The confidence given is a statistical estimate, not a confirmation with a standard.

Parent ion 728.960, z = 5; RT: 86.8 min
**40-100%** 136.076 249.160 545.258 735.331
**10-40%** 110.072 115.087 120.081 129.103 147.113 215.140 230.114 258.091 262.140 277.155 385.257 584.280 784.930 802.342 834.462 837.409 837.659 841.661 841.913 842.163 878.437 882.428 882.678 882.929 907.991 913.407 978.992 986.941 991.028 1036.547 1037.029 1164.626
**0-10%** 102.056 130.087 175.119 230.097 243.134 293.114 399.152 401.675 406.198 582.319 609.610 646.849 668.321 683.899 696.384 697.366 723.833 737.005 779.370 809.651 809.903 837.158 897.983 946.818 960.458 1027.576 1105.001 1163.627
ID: LYELNKDSELLIHVFPC[Carbamidomethyl]VPERPGMPC[Carbamidomethyl]PGEDK as its M+1 isotope
Confidence: high
PTMs: carbamidomethylation on C17 and carbamidomethylation on C26
Calculated monoisotopic mass: 3638.7571 Da
Intensity explained: 61%
Bond coverage: 11 of 30
Protein: Protein kinase C iota type (PRKCI, P41743)
Taxon: Homo sapiens
Neutral mass: 3639.764 Da (M+1 peak)
Ions assigned:
- 102.056: immonium E
- 110.072: immonium H
- 120.081: immonium F
- 129.103: y1-H2O
- 130.087: y1-NH3
- 136.076: immonium Y
- 147.113: y1
- 215.140: int EL-CO
- 230.097: int PC[Carbamidomethyl]-CO
- 243.134: int EL
- 249.160: a2
- 258.091: int PC[Carbamidomethyl]
- 262.140: y2
- 277.155: b2
- 293.114: int YE
- 399.152: int PGED
- 401.675: y7^2+
- 406.198: b3
- 545.258: y5
- 668.321: int PERPGM
- 735.331: y13^2+
- 737.005: y19^3+
- 802.342: y7
- 834.462: b14^2+
- 907.991: b15^2+
- 913.407: y16^2+
- 946.818: b24^3+
- 960.458: y25^3+
- 986.941: y17^2+
- 1105.001: y19^2+

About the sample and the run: Taxon: Homo sapiens. Peptides were produced with trypsin as the protease. Fragmented using HCD.